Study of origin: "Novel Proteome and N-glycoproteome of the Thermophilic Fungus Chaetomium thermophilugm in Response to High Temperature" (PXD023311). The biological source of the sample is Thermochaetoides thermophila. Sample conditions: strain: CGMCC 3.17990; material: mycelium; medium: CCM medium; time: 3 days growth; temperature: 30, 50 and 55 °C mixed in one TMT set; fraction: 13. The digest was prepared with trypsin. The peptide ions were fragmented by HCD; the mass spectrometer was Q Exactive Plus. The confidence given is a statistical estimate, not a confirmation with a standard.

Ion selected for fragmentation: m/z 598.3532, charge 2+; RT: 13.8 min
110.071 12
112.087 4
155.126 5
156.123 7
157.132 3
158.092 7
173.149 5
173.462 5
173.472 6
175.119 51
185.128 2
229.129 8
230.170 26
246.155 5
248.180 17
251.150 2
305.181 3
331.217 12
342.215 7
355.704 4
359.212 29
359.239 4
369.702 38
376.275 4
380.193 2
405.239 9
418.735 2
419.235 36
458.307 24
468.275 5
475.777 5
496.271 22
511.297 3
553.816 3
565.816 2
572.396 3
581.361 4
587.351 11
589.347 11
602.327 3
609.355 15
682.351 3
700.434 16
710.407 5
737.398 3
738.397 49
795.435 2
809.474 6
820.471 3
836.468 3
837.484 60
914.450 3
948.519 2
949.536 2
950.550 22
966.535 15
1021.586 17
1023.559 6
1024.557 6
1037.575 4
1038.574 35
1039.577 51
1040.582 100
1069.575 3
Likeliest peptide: [+229.1629]-EHLEVLAR
ID confidence: confident, 99%
Modifications: a TMT 6/10/11-plex tag on the N-terminus
Chemical formula: C50[13C]4H91N14[15N]O15
Calculated monoisotopic mass: 1194.6924 Da
Error: -0.4 ppm
Matched intensity: 55%
Cleavages seen: 7 of 7
Protein match: Eukaryotic translation initiation factor 3 subunit A (TIF32, G0SHB1)
Location: 596-603
Residues the ladder does not order: none
Fragment ions: 110.071 -> imm H | 112.087 -> imm R-NH3 | 157.132 -> internal LA-CO | 158.092 -> y1-NH3+ | 175.119 -> y1+ | 185.128 -> internal LA | 229.129 -> y2-NH3+ | 230.170 -> tag ion | 246.155 -> y2+ | 251.150 -> internal HL | 331.217 -> a1+ | 342.215 -> y3-NH3+ | 359.212 -> b1+ | 359.239 -> y3+ | 369.702 -> b4++ | 380.193 -> internal HLE | 419.235 -> b5++ | 458.307 -> y4+ | 468.275 -> a2+ | 475.777 -> b6++ | 496.271 -> b2+ | 511.297 -> b7++ | 581.361 -> a3+ | 587.351 -> y5+ | 589.347 -> parent-H2O++ | 609.355 -> b3+ | 700.434 -> y6+ | 710.407 -> a4+ | 738.397 -> b4+ | 820.471 -> y7-NH3+ | 950.550 -> b6+ | 1021.586 -> b7+